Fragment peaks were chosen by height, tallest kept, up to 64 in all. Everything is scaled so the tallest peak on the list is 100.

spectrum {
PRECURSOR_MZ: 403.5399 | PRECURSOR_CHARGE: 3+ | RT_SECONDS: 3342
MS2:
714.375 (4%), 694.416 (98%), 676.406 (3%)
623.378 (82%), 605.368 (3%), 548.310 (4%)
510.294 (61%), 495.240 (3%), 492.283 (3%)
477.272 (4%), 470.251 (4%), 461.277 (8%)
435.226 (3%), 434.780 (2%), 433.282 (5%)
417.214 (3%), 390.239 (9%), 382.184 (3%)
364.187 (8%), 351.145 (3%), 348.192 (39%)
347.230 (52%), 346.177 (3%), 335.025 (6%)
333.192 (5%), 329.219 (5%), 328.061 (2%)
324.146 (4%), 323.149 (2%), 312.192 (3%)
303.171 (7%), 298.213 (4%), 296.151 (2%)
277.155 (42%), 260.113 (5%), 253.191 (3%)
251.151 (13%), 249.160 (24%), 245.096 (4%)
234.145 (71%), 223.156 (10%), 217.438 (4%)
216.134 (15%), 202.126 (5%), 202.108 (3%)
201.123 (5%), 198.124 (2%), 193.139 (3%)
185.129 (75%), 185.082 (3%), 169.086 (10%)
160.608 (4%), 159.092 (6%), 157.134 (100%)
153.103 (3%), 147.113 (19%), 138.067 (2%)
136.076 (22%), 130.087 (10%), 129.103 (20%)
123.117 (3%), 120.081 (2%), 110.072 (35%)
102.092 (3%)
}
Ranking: {"HLPM[Oxidation]PFHWK": "very likely, 90%"}
Modifications: oxidation on M4 | Theoretical neutral mass: 1207.5961 Da | Matched intensity: 14% | From protein: Signal transducer and activator of transcription 6 (STAT6, P42226) | Residues: 116-124 | Species: Homo sapiens | Observed mass: 1207.598 Da | Order taken from the database: H1-L2, P3-M4, P5-F6
Peak identities: 147.113 = y1, 333.192 = y2, 470.251 = y3, 714.375 = y5, 251.151 = b2, 495.240 = b4, 129.103 = y1-H2O, 130.087 = y1-NH3, 223.156 = a2, 110.072 = imm(H), 120.081 = imm(F), 159.092 = imm(W)

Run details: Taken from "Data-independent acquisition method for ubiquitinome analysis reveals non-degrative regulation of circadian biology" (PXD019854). Sample organism: Homo sapiens. Sample details: strain: U2OS; material: cells; treatment: MG132 (proteasome inhibitor); dose: 10 µM; time: 4 h; medium: DMEM with 10% fetal bovine serum; extract: diGly (K-ε-GG) antibody enrichment; fraction: pool P2. Enzymatic digestion was performed using trypsin. Fragmentation: HCD; instrument: Q Exactive.